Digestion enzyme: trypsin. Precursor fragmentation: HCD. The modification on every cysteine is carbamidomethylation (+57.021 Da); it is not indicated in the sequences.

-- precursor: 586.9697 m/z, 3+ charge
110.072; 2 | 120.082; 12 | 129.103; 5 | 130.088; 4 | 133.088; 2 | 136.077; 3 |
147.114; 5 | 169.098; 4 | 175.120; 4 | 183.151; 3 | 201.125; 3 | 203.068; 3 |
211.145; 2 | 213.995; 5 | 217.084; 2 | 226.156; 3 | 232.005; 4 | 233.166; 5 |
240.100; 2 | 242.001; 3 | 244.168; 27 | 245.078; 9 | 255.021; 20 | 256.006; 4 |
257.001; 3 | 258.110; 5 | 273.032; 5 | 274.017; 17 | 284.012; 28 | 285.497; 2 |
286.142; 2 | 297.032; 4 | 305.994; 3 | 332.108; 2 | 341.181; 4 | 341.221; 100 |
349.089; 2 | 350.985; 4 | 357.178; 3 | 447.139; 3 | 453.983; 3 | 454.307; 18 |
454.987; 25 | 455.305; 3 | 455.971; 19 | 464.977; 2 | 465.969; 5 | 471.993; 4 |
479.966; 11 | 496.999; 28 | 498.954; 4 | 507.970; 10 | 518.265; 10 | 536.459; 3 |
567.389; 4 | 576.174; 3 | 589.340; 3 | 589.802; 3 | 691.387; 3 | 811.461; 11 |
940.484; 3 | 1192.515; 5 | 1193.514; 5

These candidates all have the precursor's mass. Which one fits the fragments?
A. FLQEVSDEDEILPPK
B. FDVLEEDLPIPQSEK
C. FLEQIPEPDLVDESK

Which one? A, FLQEVSDEDEILPPK.

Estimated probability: 0.99
Assigned peaks:
120.082  imm F
129.103  y_1-H2O
130.088  y_1-NH3
147.114  y_1
183.151  LP-CO internal
203.068  SD internal
211.145  LP internal
217.084  DE-CO internal
226.156  y_2-H2O
233.166  a_2
240.100  QE-H2O internal
244.168  y_2
245.078  DE internal
258.110  QE internal
341.221  y_3
357.178  QEV internal
447.139  SDED internal
454.307  y_4
518.265  b_4
567.389  y_5
811.461  y_7
1192.515  b_10
1193.514  b_10 isotope